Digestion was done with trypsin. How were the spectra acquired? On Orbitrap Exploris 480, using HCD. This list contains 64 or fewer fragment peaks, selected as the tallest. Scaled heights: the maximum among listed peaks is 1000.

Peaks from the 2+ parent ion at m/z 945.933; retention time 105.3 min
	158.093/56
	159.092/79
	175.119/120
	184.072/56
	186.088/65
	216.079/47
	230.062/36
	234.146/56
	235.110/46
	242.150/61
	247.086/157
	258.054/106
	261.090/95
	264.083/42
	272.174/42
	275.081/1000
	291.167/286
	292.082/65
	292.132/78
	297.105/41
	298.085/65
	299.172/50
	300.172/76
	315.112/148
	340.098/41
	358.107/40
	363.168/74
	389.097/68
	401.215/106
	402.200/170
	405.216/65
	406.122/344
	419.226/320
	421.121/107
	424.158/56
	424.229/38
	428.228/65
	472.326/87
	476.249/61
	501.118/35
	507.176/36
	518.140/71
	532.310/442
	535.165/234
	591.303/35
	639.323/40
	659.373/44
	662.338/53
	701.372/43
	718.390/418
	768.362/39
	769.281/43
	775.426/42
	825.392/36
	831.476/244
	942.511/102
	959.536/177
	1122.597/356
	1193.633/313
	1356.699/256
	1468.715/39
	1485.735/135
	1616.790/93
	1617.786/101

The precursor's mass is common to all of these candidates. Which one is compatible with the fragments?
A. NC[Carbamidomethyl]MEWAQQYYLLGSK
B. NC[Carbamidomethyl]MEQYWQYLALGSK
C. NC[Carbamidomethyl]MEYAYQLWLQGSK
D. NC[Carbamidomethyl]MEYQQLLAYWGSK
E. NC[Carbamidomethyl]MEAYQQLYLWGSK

C - NC[Carbamidomethyl]MEYAYQLWLQGSK. Matched b and y ions per candidate: 8 for A, 8 for B, 15 for C, 9 for D and 9 for E.

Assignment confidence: secure
Fragment ions: 275.08 = b2 | 532.31 = y5 | 718.39 = y6 | 1122.60 = y9 | 406.12 = b3 | 419.23 = y4 | 1193.63 = y10 | 291.17 = y3 | 1356.70 = y11 | 831.48 = y7 | 535.17 = b4 | 959.54 = y8 | 402.20 = y4-NH3 | 247.09 = a2 | 1485.74 = y12 | 421.12 = int. C[Carbamidomethyl]ME | 258.05 = b2-NH3 | 401.22 = y4-H2O | 942.51 = y8-NH3 | 1617.79 = y13 isotope | 261.09 = int. ME | 1616.79 = y13 | 159.09 = imm W | 292.13 = int. YQ | 300.17 = int. LW | 363.17 = int. AYQ | 518.14 = b4-NH3 | 389.10 = b3-NH3 | 186.09 = int. QG | 405.22 = int. YQL | 292.08 = int. C[Carbamidomethyl]M | 428.23 = int. QLW | 242.15 = int. QL | 476.25 = int. AYQL | 234.15 = y2 | 424.16 = int. MEY | 158.09 = int. QG-CO | 299.17 = int. LQG | 235.11 = int. YA | 264.08 = int. C[Carbamidomethyl]M-CO | 272.17 = int. LW-CO | 1468.72 = y12-NH3